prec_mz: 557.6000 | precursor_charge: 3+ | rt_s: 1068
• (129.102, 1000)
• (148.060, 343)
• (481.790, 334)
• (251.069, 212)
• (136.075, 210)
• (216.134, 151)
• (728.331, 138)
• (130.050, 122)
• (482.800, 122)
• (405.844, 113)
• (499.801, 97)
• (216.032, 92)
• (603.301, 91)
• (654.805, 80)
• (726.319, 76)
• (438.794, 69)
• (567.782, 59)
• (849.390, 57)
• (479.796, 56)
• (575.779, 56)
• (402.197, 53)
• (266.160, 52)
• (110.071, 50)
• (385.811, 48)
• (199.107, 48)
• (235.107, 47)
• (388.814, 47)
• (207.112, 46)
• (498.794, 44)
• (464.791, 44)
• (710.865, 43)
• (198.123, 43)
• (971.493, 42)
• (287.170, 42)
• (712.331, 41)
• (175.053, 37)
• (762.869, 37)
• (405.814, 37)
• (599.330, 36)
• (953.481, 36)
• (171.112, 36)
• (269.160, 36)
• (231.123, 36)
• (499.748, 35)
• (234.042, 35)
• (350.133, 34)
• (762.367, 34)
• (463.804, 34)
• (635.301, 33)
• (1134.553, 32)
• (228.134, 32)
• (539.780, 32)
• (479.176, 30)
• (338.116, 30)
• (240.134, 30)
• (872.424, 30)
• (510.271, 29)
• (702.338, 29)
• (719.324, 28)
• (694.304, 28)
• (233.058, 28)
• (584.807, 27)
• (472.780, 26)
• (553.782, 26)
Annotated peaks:
148.06	y1 +E
251.07	y2 +C
712.33	y6
849.39	y7 +H
635.30	y10++ +YEK
728.33	y12++ +AD
216.13	b2 +SK
287.17	b3 +A
402.20	b4 +D
694.30	b6 +YE
710.87	b12++
762.37	b13++ +C
130.05	y1-H2O
233.06	y2-H2O
719.32	y12-H2O++
198.12	b2-H2O
199.11	b2-NH3
269.16	b3-H2O
584.81	b10-H2O++
338.12	int YAC
350.13	int ADY
479.18	int ADYE
110.07	immonium H
136.08	immonium Y
762.87	b13++ M+1
Possible identities:
#1 SKADYEKHKVYACE (99%)
Modifications: none
Formula: C73H111N19O24S
Error: +0.7 ppm
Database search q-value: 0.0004
Observed mass: 1669.778 Da
Order taken from the database: S1-K2, Y5-E6, K9-A12

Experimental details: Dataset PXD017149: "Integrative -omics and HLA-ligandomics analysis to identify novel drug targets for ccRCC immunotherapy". Biological source: Homo sapiens. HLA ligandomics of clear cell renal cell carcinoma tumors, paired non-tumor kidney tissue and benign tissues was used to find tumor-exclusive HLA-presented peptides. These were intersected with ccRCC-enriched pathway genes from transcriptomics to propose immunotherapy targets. Recorded for this sample: material: tumor tissue; clinical group: clear cell renal cell carcinoma; extract: HLA class II peptides (Tü39 and L243 immunoprecipitation). Digestion: none; peptides measured without protease treatment. Fragmentation by HCD; spectra measured on LTQ Orbitrap.